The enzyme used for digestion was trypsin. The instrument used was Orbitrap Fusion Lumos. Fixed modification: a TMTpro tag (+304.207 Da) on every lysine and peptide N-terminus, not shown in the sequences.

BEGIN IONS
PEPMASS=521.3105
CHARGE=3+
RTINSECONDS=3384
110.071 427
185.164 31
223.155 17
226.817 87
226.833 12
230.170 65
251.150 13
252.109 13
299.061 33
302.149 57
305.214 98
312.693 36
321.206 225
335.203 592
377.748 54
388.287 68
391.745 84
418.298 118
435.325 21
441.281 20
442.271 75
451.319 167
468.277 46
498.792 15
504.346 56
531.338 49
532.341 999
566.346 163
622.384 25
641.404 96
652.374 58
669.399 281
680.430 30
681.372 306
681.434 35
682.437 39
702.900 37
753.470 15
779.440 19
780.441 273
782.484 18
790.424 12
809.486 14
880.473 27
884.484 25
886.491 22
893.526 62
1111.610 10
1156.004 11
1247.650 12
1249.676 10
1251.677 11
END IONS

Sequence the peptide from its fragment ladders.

The precursor at m/z 521.3105, charge 3+, has a neutral mass of 1560.910 Da.

y series from the C-terminal end, starting value H2O + H+ (19.018):
y1 451.319: +432.301 = K(+304.21)
y2 566.346: +115.027 = D
y3 681.372: +115.026 = D
y4 780.441: +99.069 = V
y5 893.526: +113.085 = L/I
Taking the last y ion from MH+ leaves 668.39 = residues not identified by this step

b series, read from the N-terminus, starting from a proton (1.007):
b1 418.298: +417.291 = L/I with the terminal +304.21
b2 532.341: +114.043 = N
b3 669.399: +137.058 = H
b4 782.484: +113.085 = L/I
b(n) 1111.610: +329.126 = residues not identified by this step
Whole peptide (MH+, less water) minus the last b ion: 432.30 = K(+304.21)

This spectrum was matched to LNHLVDDK, which has a computed mass of 1560.912 Da. Telling L from I takes more than these masses.

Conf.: firm
Peak labels: imm. H at 110.071, internal HL-CO at 223.155, internal HL at 251.150, internal NH at 252.109, intact tag at 305.214, b3++ at 335.203, b4++ at 391.745, b1+ at 418.298, b5++ at 441.281, y1+ at 451.319, b6++ at 498.792, a2+ at 504.346, b2+ at 532.341, y2+ at 566.346, a3+ at 641.404, b3-NH3+ at 652.374, b3+ at 669.399, y3+ at 681.372, y4+ at 780.441, b4+ at 782.484, y5+ at 893.526, b7+ at 1111.610